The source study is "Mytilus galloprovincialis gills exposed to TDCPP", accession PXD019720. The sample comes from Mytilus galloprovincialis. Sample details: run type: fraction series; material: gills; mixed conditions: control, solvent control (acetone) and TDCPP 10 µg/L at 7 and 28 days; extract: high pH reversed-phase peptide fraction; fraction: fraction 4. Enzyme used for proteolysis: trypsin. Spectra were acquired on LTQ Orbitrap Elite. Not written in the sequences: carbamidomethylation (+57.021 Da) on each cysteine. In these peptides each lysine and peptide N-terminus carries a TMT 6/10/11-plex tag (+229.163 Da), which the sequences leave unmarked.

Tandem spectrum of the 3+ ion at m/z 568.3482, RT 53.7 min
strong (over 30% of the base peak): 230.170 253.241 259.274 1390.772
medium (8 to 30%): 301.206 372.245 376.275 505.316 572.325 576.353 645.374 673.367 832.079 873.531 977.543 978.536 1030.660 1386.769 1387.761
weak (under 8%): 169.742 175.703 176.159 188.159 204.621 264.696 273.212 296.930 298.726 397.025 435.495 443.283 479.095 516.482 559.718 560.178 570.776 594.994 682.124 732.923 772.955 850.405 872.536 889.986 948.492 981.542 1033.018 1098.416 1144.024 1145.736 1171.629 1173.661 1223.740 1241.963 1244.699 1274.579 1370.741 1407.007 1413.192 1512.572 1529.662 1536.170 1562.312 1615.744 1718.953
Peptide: AAAETPKAEK (0.99)
Modifications: only the fixed ones
Monoisotopic mass: 1702.0234 Da
Error: -0.4 ppm
Taxon: Mytilus galloprovincialis
Order not shown by the fragments: P6-K7
Peak labels: {"230.170": "intact tag", "273.212": "a1", "301.206": "b1", "372.245": "b2", "376.275": "y1", "443.283": "b3", "505.316": "y2", "572.325": "b4", "576.353": "y3", "645.374": "a5", "673.367": "b5", "1030.660": "y5"}